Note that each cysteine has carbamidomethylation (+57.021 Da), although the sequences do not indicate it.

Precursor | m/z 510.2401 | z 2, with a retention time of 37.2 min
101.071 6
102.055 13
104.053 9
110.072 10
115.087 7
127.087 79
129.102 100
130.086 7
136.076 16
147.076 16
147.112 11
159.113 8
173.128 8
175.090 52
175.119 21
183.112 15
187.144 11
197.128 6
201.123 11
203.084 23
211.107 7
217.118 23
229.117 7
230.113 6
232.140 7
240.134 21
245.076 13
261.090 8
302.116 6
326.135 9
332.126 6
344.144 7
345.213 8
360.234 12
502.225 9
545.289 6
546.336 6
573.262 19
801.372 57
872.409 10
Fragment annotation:
  102.055 y1-H2O+
  104.053 M immonium
  175.090 a2+
  203.084 b2+
  217.118 y2+
  229.117 y4-NH3++
  326.135 internal EVD-H2O
  332.126 b3+
  344.144 internal EVD
  345.213 y3+
Interpretation: AMEVDEKPT
Probability correct: 0.50
Could also be: anything else, probability 0.50

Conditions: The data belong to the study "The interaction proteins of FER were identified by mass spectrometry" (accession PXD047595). The sample was prepared from Arabidopsis thaliana. Digest: trypsin. Instrument: Q Exactive Plus (fragmentation by HCD).